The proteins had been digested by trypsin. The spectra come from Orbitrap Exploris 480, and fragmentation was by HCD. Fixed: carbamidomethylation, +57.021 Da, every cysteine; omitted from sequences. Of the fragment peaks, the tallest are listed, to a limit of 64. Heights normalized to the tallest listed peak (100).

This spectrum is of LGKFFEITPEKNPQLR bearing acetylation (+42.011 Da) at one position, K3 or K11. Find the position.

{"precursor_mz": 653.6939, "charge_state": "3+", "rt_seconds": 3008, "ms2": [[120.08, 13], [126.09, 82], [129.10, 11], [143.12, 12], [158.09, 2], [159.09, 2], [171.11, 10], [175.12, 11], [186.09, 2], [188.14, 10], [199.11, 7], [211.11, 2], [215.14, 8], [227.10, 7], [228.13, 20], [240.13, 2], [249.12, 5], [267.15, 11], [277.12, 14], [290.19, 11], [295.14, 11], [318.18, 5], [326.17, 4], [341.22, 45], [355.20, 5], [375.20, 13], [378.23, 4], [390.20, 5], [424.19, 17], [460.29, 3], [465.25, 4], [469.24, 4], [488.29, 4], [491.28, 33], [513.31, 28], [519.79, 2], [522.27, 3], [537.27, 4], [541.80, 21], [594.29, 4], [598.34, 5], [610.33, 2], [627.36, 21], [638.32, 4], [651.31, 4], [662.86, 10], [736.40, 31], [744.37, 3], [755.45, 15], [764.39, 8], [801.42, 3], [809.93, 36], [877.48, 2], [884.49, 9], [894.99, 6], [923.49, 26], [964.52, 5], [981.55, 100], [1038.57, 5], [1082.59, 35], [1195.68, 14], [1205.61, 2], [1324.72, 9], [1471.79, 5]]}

Answer: K3 (LGK[Acetyl]FFEITPEKNPQLR). The fragment evidence, b3 at 341.22, y13++ at 809.93 and y8 at 981.55, agrees with K3 but not with K11.

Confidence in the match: 0.90
Explained peaks: 175.12: y1, 513.31: y4, 627.36: y5, 755.45: y6, 378.23: y6++, 884.49: y7, 981.55: y8, 491.28: y8++, 1082.59: y9, 541.80: y9++, 1195.68: y10, 598.34: y10++, 1324.72: y11, 662.86: y11++, 1471.79: y12, 736.40: y12++, 809.93: y13++, 894.99: y14++, 923.49: y15++, 171.11: b2, 341.22: b3, 488.29: b4, 318.18: b5++, 764.39: b6, 877.48: b7, 158.09: y1-NH3, 610.33: y5-NH3, 964.52: y8-NH3, 801.42: y13-NH3++, 143.12: a2, 460.29: a4, 199.11: int(TP), 215.14: int(IT), 227.10: int(PE), 228.13: int(GK[Acetyl]), 249.12: int(FE-CO), 267.15: int(FF-CO), 277.12: int(FE), 295.14: int(FF), 355.20: int(PEK), 375.20: int(GK[Acetyl]F), 390.20: int(FEI), 424.19: int(FFE), 465.25: int(K[Acetyl]FF), 469.24: int(PEKN), 522.27: int(GK[Acetyl]FF), 537.27: int(FFEI), 594.29: int(K[Acetyl]FFE), 120.08: immonium F, 126.09: immonium K(ac)-NH3